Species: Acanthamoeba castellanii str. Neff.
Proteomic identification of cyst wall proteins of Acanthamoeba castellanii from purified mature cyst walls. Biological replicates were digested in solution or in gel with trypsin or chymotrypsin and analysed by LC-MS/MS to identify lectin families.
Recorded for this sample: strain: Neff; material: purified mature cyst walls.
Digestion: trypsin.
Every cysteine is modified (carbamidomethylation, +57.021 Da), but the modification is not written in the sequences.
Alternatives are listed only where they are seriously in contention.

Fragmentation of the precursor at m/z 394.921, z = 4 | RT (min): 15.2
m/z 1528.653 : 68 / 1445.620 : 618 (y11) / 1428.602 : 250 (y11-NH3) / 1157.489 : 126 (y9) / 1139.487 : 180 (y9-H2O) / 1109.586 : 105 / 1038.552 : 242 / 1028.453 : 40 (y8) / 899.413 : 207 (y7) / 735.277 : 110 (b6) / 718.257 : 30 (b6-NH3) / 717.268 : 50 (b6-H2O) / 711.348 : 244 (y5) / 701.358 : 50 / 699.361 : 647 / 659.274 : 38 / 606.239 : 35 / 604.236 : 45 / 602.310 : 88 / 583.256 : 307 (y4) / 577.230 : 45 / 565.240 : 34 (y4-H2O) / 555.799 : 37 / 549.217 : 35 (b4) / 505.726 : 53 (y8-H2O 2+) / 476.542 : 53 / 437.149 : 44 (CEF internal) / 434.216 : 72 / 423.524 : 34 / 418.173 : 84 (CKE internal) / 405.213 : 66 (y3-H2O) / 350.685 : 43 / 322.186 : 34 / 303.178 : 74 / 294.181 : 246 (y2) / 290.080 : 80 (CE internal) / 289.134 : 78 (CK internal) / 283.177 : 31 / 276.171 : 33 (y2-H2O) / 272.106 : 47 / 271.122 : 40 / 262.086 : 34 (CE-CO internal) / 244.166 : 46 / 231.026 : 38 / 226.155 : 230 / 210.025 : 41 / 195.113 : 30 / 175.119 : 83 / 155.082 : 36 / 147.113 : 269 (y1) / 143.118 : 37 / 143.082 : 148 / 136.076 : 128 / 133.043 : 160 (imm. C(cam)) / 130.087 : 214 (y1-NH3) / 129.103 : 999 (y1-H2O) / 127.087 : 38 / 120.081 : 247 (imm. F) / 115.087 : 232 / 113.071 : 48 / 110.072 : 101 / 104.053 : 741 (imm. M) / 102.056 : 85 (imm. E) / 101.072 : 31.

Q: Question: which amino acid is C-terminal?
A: Lysine, i.e. K.

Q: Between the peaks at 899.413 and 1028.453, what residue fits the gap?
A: The peaks are 129.040 apart, matching glutamate (E) with residue mass 129.043.

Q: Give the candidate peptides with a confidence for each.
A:
1) MCKEEGMKCEFK | 99%